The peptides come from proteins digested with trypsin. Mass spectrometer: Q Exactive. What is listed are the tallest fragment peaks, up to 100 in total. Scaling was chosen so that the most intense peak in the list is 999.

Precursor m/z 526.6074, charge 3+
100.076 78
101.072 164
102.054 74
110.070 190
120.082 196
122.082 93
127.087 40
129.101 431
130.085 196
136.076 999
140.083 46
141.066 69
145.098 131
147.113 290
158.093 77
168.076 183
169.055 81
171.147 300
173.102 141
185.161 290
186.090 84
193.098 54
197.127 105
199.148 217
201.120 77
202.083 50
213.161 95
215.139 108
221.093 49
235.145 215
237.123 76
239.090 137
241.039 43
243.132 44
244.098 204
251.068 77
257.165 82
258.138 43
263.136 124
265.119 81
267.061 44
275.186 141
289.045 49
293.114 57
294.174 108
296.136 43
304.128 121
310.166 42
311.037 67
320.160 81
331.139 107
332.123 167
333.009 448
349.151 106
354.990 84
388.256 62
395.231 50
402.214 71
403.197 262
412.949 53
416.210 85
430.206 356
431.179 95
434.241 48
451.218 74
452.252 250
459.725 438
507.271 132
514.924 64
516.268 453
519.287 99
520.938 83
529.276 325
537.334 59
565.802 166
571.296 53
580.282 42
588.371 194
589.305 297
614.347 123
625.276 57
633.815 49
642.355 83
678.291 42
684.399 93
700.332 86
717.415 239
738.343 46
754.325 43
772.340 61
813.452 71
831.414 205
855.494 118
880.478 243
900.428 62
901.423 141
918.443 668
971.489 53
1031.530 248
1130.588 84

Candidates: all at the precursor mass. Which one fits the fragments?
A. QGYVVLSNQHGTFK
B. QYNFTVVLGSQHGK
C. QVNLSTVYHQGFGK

A fits best.

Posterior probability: 0.99
What each peak is: 101.07 [a1+] | 110.07 [Imm-H] | 120.08 [Imm-F] | 129.10 [y1-H2O+] | 130.09 [y1-NH3+] | 136.08 [Imm-Y] | 147.11 [y1+] | 158.09 [a2+] | 168.08 [b2-H2O+] | 186.09 [b2+] | 193.10 [internal-GY-CO] | 202.08 [internal-SN] | 213.16 [internal-VL] | 221.09 [internal-GY] | 296.14 [internal-HGT] | 320.16 [internal-GYV] | 331.14 [b3-H2O+] | 332.12 [b3-NH3+] | 349.15 [b3+] | 395.23 [y3+] | 416.21 [y7++] | 430.21 [b4-H2O+] | 434.24 [y4-H2O+] | 451.22 [y8-NH3++] | 452.25 [y4+] | 459.73 [y8++] | 516.27 [y9++] | 520.94 [p-NH3+++] | 529.28 [b5-H2O+] | 565.80 [y10++] | 571.30 [y5-H2O+] | 589.31 [y5+] | 633.82 [b12-H2O++] | 642.36 [b6-H2O+] | 831.41 [y7+] | 900.43 [y8-H2O+] | 901.42 [y8-NH3+] | 918.44 [y8+] | 971.49 [b9-H2O+] | 1031.53 [y9+] | 1130.59 [y10+]